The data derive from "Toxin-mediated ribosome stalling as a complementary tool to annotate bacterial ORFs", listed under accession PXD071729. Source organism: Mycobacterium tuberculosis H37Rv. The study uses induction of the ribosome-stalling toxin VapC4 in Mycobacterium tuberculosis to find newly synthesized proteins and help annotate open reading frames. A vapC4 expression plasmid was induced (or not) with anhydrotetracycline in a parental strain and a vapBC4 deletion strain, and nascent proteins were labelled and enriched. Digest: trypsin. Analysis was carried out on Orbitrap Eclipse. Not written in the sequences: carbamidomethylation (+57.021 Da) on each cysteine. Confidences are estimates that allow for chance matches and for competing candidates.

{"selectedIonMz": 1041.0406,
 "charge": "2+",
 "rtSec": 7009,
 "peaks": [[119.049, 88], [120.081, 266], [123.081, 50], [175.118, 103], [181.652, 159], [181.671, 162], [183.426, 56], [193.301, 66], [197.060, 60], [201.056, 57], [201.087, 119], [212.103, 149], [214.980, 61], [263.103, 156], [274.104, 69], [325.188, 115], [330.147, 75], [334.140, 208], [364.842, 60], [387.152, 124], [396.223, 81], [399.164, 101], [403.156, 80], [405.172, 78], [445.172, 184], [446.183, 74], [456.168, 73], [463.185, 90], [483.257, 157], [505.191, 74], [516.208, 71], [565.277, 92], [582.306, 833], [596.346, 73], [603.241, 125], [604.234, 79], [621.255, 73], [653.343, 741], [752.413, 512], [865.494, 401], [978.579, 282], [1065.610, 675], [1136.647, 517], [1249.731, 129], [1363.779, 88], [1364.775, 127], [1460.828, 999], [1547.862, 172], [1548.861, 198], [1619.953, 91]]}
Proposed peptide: EAFDASPNLASLIVAPYFR
Reliability: 99%
Alternative assignments: none
Molecular formula: C97H145N23O28 | Intensity explained: 82% | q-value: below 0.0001 | Precursor neutral mass: 2080.067 Da | Order taken from the database: E1-A2, F3-D4, P16-F18
Peak annotations:
- y13, 1460.828
- y4, 582.306
- y5, 653.343
- y9, 1065.610
- y10, 1136.647
- y6, 752.413
- y7, 865.494
- y8, 978.579
- imm. F, 120.081
- AFD internal, 334.140
- y14 isotope, 1548.861
- b4-H2O, 445.172
- y14, 1547.862
- PNLAS internal, 483.257
- FD internal, 263.103
- PN internal, 212.103
- y11, 1249.731
- y12 isotope, 1364.775
- b6-H2O, 603.241
- b2, 201.087
- PNL internal, 325.188
- y1, 175.118
- y4-NH3, 565.277
- b4, 463.185
- y12, 1363.779
- PNLA internal, 396.223
- b3-H2O, 330.147
- b6, 621.255
- b5-H2O, 516.208
- DAS internal, 274.104